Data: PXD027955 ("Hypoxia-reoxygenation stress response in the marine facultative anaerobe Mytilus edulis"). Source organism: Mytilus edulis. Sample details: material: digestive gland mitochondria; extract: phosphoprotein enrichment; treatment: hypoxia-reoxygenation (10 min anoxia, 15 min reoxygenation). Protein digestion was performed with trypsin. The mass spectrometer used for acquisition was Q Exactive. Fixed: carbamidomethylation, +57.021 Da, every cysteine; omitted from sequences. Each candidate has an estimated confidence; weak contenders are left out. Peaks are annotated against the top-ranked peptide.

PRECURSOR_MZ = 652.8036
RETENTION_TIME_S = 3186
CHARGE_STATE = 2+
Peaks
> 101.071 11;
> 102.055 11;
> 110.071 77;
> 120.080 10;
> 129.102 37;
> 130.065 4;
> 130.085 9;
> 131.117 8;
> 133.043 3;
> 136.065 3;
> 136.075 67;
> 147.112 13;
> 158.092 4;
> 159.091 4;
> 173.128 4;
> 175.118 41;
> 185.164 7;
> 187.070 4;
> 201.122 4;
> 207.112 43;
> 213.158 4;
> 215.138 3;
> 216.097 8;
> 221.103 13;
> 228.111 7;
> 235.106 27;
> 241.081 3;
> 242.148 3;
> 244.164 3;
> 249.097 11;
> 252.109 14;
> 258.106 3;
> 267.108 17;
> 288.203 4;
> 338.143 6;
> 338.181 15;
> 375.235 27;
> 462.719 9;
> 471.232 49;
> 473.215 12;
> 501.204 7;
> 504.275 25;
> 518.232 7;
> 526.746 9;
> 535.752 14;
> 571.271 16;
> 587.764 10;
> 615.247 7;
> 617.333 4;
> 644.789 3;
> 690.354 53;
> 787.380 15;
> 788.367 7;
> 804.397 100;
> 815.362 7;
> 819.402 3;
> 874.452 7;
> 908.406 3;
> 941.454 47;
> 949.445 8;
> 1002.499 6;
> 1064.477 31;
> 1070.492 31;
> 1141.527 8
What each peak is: E immonium = 102.055, H immonium = 110.071, Y immonium = 136.075, y1-NH3 = 158.092, W immonium = 159.091, int(SL-CO) = 173.128, y1 = 175.118, int(SL) = 201.122, a2 = 207.112, b2 = 235.106, int(EH-H2O) = 249.097, int(HN) = 252.109, int(EH) = 267.108, y2 = 288.203, int(AEH) = 338.143, y3 = 375.235, y7-NH3²⁺ = 462.719, y7²⁺ = 471.232, a4 = 473.215, b4 = 501.204, y4 = 504.275, y8-H2O²⁺ = 526.746, y8²⁺ = 535.752, y9²⁺ = 571.271, b5 = 615.247, y5 = 690.354, y6-NH3 = 787.380, y6 = 804.397, y7 = 941.454, y8 = 1070.492, y9 = 1141.527
Best candidate: YAEHNWESLR
Match confidence: high, 99%
Modifications: none
Molecular formula: C58H81N17O18
Monoisotopic mass: 1303.5945 Da
Precursor error: -1.5 ppm
Bonds covered: 9 of 9
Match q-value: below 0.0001
Protein match: NDUFB6 (MEDL_17043, A0A8S3R5L2)